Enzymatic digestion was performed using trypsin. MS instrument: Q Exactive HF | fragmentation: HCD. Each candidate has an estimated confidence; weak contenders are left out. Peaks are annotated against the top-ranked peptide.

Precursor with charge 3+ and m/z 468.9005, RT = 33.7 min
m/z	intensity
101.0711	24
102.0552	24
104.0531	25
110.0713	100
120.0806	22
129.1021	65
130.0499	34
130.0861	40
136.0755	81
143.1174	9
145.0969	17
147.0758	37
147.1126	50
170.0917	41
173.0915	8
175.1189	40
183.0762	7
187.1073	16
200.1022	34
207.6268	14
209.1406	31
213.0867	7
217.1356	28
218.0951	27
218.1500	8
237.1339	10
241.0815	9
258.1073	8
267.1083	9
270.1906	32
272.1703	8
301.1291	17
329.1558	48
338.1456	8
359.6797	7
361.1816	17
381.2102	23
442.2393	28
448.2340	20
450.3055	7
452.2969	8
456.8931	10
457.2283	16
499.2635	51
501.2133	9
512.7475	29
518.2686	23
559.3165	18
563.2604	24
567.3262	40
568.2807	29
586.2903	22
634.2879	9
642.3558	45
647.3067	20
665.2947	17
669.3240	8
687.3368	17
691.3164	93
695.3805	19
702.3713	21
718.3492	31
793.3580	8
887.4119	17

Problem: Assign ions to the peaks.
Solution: 110.0713 -> immonium H; 136.0755 -> immonium Y; 129.1021 -> y1-H2O+; 499.2635 -> b5+; 147.1126 -> y1+; 329.1558 -> b3+; 130.0861 -> y1-NH3+; 718.3492 -> y6+; 512.7475 -> b10++; 568.2807 -> b6-H2O+; 442.2393 -> b4+; 102.0552 -> immonium E; 381.2102 -> y3+; 518.2686 -> y4+; 586.2903 -> b6+; 647.3067 -> y5+; 887.4119 -> b9+; 687.3368 -> b7+; 669.3240 -> b7-H2O+; 338.1456 -> internal-AEH; 218.1500 -> y2+; 359.6797 -> y6++

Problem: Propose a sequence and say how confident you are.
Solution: RGDIGSTAEHYAK (99%)

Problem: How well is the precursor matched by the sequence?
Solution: The calculated m/z is 468.9004, so the error is +0.2 ppm.